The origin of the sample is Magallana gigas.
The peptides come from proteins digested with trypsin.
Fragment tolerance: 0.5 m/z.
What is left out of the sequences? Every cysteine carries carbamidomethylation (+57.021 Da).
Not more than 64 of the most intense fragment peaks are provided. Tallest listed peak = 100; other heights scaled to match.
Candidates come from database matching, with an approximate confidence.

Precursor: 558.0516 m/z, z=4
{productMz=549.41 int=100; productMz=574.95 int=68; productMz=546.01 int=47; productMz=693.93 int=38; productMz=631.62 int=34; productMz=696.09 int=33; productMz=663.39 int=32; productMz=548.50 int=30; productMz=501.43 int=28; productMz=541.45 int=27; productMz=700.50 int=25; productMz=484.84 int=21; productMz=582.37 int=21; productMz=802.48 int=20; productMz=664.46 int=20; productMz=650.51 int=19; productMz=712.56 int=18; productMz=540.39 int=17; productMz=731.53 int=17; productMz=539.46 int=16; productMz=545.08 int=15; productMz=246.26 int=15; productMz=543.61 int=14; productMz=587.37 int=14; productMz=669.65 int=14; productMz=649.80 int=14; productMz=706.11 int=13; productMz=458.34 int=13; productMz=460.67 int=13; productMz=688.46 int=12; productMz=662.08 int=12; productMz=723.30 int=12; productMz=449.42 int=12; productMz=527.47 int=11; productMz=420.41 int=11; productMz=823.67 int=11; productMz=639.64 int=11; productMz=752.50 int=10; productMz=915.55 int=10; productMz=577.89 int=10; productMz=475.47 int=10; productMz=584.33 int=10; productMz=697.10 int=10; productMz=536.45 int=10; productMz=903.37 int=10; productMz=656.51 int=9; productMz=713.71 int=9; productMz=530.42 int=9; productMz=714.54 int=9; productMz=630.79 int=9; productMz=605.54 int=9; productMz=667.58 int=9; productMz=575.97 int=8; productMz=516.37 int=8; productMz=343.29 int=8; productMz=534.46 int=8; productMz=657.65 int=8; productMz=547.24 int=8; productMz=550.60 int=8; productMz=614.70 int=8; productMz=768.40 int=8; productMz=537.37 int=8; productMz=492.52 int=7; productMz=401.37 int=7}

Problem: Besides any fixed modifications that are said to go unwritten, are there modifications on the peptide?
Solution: The answer is no.

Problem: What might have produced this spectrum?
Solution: IQKVDPSAEIFADQIRGDVK
ID confidence: confident

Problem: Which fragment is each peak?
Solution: [(246.26, "y2"), (401.37, "y4-17"), (420.41, "b8^2"), (484.84, "b9^2"), (501.43, "y9^2"), (541.45, "b10^2"), (549.41, "y15^3"), (574.95, "y10^2"), (584.33, "b5"), (631.62, "y11^2"), (650.51, "b12^2"), (663.39, "y18^3 or b6-18"), (696.09, "y12^2"), (731.53, "y13^2"), (768.40, "b7"), (823.67, "y15^2")]

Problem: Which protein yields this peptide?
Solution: Glutamate receptor-interacting protein 1 (CGI_10026499, K1S0N3), residues 1126 to 1145 (other genes whose proteins hold it: 1).